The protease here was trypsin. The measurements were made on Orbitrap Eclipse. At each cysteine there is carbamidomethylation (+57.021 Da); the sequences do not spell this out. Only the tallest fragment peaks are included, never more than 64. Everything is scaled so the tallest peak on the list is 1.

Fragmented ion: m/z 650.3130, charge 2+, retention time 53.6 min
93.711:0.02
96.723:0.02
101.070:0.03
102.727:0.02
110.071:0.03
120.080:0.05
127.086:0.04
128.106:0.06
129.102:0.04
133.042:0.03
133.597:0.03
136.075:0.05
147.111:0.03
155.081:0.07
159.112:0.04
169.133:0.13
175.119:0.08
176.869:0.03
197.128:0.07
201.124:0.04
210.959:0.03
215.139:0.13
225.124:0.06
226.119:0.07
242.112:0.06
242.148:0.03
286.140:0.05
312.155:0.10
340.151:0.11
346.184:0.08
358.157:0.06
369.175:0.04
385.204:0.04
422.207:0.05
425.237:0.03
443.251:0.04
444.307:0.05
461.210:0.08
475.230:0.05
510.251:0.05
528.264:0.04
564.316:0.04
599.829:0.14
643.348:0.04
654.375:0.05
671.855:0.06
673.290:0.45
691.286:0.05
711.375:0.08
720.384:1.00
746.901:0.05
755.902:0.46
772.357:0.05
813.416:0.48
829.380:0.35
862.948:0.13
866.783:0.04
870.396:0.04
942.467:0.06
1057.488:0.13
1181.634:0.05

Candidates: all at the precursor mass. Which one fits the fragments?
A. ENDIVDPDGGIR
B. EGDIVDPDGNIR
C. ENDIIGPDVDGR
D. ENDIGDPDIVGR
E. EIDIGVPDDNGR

Selected: E, EIDIGVPDDNGR. Counting the matched b and y ions gives 1 for A, 1 for B, 1 for C, 1 for D and 10 for E.

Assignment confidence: 0.99
Peak annotations:
175.119  y1
215.139  a2
225.124  b2-H2O
286.140  int. DIG
312.155  int. VPD
340.151  b3-H2O
346.184  y3
358.157  b3
369.175  int. GVPD
461.210  y4
510.251  b5-H2O
528.264  b5
673.290  y6
772.357  y7
829.380  y8
942.467  y9
1057.488  y10